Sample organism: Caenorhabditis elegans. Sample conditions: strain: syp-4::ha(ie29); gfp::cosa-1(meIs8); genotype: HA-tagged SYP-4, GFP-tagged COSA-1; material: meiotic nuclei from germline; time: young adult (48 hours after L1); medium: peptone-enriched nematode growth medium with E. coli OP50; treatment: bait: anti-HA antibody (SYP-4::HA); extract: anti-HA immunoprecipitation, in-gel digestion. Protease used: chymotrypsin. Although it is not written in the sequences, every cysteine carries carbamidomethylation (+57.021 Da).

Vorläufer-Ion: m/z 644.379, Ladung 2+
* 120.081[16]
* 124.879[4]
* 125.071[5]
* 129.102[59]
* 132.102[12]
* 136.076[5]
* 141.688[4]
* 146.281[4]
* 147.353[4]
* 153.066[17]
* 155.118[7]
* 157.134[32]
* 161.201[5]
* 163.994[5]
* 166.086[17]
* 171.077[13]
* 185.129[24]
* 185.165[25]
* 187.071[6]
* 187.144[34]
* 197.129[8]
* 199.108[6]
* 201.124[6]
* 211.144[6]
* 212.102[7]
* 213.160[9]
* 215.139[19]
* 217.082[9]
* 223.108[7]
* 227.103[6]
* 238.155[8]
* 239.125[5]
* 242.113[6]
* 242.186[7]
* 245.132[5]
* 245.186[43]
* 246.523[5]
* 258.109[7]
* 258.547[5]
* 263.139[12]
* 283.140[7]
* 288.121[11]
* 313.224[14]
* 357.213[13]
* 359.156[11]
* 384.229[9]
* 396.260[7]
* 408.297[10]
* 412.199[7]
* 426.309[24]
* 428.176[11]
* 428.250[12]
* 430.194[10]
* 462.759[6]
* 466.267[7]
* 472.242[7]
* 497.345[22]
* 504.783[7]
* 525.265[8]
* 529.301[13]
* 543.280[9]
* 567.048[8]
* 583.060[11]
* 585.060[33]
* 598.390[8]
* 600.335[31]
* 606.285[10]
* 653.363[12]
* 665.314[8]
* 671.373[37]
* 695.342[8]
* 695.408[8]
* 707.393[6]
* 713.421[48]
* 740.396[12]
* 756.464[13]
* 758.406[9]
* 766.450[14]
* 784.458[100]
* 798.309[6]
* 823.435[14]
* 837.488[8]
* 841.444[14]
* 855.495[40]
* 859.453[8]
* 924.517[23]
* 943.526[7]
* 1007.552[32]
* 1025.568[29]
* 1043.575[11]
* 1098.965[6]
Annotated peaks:
y1	132.102
y2	245.186
b2	185.129
b3	313.224
b4	426.309
b5	497.345
b6	598.390
b7	713.421
b7²⁺	357.213
b8	784.458
b9	855.495
b9²⁺	428.250
b11	1043.575
b4-H2O	408.297
b7-H2O	695.408
b8-H2O	766.450
b9-H2O	837.488
b10-H2O	924.517
b10-H2O²⁺	462.759
b11-H2O	1025.568
a2	157.134
a8	756.464
internal-DAA	258.109
internal-ATD	288.121
internal-ATDA	359.156
Top hit: AIKLATDAASTIL - firm, 99%
Modifications: none | Chemical formula: C57H102N14O19 | Monoisotopic mass: 1286.7446 Da | Matched intensity: 42% | Cleavages seen: 10 of 12 | Protein: T-complex protein 1 subunit theta (cct-8, Q9N358) | Protein's organism: Caenorhabditis elegans